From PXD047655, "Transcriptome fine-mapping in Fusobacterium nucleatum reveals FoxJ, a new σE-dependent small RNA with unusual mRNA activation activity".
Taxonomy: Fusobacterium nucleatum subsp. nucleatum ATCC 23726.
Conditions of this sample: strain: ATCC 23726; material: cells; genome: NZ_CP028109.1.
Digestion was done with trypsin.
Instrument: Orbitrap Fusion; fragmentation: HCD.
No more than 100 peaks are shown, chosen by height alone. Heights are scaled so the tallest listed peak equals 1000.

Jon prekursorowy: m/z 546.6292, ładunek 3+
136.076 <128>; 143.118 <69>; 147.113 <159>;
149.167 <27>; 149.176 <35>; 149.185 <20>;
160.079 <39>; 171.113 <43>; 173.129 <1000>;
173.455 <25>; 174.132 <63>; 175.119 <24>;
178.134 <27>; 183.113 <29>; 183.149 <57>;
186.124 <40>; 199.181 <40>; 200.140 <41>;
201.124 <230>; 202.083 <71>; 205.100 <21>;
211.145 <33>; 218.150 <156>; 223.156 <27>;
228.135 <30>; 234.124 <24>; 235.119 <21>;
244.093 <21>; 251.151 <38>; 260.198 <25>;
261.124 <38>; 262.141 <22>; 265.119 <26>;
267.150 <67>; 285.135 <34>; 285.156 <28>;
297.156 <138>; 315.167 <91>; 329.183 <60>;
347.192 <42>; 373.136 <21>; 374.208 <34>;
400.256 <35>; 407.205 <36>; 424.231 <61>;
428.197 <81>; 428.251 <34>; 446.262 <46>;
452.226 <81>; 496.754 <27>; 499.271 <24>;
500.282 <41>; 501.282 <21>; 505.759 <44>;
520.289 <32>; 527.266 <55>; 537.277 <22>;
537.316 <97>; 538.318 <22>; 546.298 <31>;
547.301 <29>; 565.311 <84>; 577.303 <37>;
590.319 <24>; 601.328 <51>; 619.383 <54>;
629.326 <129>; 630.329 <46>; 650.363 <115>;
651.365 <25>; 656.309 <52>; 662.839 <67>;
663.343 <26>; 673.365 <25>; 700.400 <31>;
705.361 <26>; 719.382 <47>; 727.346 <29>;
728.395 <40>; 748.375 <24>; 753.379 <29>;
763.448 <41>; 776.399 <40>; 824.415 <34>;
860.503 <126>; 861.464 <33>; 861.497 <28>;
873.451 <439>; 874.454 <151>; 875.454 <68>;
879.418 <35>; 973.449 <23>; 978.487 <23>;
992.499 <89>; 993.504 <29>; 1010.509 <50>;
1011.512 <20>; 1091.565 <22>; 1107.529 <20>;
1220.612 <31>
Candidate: SLLSNLHPAQMVEAK
Certainty: 99%
Other possibilities: none
Mods: none; Matched intensity: 60%; Backbone bonds with an ion: 11 of 14; Precursor neutral mass: 1636.866 Da; Order not shown by the fragments: S1-L2, S4-L6
Marked peaks:
  147.113 y(1)
  173.129 a(2)
  174.132 a(2) 13C
  183.113 b(2)-H2O
  200.140 y(2)-H2O
  201.124 b(2)
  202.083 SN internal
  218.150 y(2)
  223.156 LH-CO internal
  228.135 NL internal
  235.119 HP internal
  251.151 LH internal
  297.156 PAQ internal
  315.167 LSN internal
  329.183 y(3)-H2O
  347.192 y(3)
  374.208 b(7)-H2O^2
  428.197 PAQM internal
  428.251 y(4)-H2O
  446.262 y(4)
  452.226 SNLH internal
  496.754 y(9)-H2O^2
  505.759 y(9)^2
  527.266 PAQMV internal
  577.303 y(5)
  656.309 PAQMVE internal
  662.839 y(12)^2
  663.343 y(12)^2 13C
  705.361 y(6)
  719.382 y(13)^2
  776.399 y(7)
  873.451 y(8)
  874.454 y(8) 13C
  875.454 y(8) 13C2
  992.499 y(9)-H2O
  993.504 y(9)-H2O 13C
  1010.509 y(9)
  1011.512 y(9) 13C
  1220.612 y(11)-NH3